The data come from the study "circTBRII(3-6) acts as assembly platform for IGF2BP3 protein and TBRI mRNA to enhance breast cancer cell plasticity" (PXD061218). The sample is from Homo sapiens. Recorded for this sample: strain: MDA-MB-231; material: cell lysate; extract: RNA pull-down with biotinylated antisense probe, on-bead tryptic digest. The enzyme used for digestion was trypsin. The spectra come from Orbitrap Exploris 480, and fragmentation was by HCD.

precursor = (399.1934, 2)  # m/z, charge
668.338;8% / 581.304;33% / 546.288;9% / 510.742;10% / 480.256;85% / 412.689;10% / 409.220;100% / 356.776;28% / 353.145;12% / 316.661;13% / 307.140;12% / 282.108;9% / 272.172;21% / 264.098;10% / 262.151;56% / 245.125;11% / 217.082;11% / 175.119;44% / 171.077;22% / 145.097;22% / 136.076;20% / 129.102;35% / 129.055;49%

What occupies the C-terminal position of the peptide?
Arginine, symbol R.

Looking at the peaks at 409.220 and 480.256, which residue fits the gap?
The separation is 71.036, consistent with alanine (A) at residue mass 71.037.

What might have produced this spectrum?
ESTAFSR
Probability correct: 0.99

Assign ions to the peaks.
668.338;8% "y6" / 581.304;33% "y5" / 546.288;9% "?" / 510.742;10% "?" / 480.256;85% "y4" / 412.689;10% "?" / 409.220;100% "y3" / 356.776;28% "?" / 353.145;12% "?" / 316.661;13% "?" / 307.140;12% "?" / 282.108;9% "?" / 272.172;21% "?" / 264.098;10% "?" / 262.151;56% "y2" / 245.125;11% "y2-NH3" / 217.082;11% "b2" / 175.119;44% "y1" / 171.077;22% "?" / 145.097;22% "?" / 136.076;20% "?" / 129.102;35% "?" / 129.055;49% "?"

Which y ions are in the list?
y1, y2, y3, y4, y5 and y6.

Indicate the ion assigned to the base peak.
At m/z 409.220 the ion is y3, which denotes the last 3 residues (FSR), charge 1+.

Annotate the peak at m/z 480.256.
Peak m/z 480.256 -> y4: the last 4 residues (AFSR), charge 1+.

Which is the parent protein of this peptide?
DNA repair protein complementing XP-C cells (XPC, Q01831), residues 149 to 155.